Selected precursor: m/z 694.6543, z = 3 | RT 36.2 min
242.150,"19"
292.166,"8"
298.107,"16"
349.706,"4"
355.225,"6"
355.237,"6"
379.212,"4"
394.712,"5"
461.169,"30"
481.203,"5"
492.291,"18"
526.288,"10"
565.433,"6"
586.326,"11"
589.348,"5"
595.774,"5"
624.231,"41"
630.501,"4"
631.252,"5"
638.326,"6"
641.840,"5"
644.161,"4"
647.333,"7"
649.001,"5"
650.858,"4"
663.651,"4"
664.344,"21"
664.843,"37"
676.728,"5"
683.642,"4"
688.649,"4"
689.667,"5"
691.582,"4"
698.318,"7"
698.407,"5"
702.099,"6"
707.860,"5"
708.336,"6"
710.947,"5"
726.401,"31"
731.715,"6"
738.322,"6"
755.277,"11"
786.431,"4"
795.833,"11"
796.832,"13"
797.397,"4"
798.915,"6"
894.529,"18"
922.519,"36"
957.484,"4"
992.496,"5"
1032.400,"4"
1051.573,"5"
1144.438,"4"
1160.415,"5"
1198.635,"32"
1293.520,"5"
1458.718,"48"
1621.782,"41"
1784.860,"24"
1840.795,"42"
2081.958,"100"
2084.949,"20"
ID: LQLHPHPVEFEMYYKC[+47.9847]
Confidence: 80%
Measured neutral mass: 2080.941 Da
Ion assignments: 242.150 b2, 292.166 YK internal, 298.107 y2, 355.237 b3, 461.169 y3, 492.291 b4, 526.288 b9^2, 589.348 b5, 624.231 y4, 664.344 b11^2, 688.649 p-18^3, 698.407 a6, 726.401 b6, 755.277 y5, 795.833 y12^2, 894.529 a8, 922.519 b8, 1051.573 b9, 1160.415 y8, 1198.635 b10, 1458.718 b12, 1621.782 b13, 1784.860 b14, 1840.795 y14

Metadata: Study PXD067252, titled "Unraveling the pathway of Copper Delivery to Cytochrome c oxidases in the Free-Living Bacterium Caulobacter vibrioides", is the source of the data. Sample organism: Caulobacter vibrioides NA1000. Recorded for this sample: strain: NA1000; material: whole cells. The protease used was trypsin. Instrument = timsTOF Pro.